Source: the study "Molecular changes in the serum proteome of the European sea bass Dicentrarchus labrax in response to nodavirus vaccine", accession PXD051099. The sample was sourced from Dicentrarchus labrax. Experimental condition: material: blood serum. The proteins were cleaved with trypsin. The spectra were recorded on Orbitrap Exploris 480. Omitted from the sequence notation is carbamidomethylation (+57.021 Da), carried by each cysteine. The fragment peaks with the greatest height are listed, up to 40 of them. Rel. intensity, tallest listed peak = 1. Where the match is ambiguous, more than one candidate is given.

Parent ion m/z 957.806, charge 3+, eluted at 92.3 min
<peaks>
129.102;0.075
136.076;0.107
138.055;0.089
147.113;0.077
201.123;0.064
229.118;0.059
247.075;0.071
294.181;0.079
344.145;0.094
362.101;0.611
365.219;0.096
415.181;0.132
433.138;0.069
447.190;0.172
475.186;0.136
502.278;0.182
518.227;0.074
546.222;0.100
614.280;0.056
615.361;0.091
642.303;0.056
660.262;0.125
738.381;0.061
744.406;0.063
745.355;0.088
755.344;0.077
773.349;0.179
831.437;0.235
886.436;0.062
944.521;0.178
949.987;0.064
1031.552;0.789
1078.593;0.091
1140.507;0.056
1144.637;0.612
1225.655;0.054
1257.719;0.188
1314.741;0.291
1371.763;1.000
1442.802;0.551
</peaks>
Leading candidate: HALQAPGINTDVVTDVVTDNFLCTGGR picked at isotope +1 (35%)
Neutral mass: 2870.396 Da (M+1 peak)
Assignments:
<peaks>
129.102;0.075 <n/a>
136.076;0.107 <n/a>
138.055;0.089 <n/a>
147.113;0.077 <n/a>
201.123;0.064 <n/a>
229.118;0.059 <n/a>
247.075;0.071 <n/a>
294.181;0.079 <n/a>
344.145;0.094 <n/a>
362.101;0.611 <n/a>
365.219;0.096 <n/a>
415.181;0.132 <n/a>
433.138;0.069 <n/a>
447.190;0.172 <n/a>
475.186;0.136 <n/a>
502.278;0.182 <b10²⁺>
518.227;0.074 <n/a>
546.222;0.100 <n/a>
614.280;0.056 <n/a>
615.361;0.091 <n/a>
642.303;0.056 <n/a>
660.262;0.125 <n/a>
738.381;0.061 <n/a>
744.406;0.063 <n/a>
745.355;0.088 <n/a>
755.344;0.077 <n/a>
773.349;0.179 <n/a>
831.437;0.235 <n/a>
886.436;0.062 <n/a>
944.521;0.178 <n/a>
949.987;0.064 <n/a>
1031.552;0.789 <n/a>
1078.593;0.091 <n/a>
1140.507;0.056 <y10>
1144.637;0.612 <n/a>
1225.655;0.054 <n/a>
1257.719;0.188 <n/a>
1314.741;0.291 <n/a>
1371.763;1.000 <n/a>
1442.802;0.551 <n/a>
</peaks>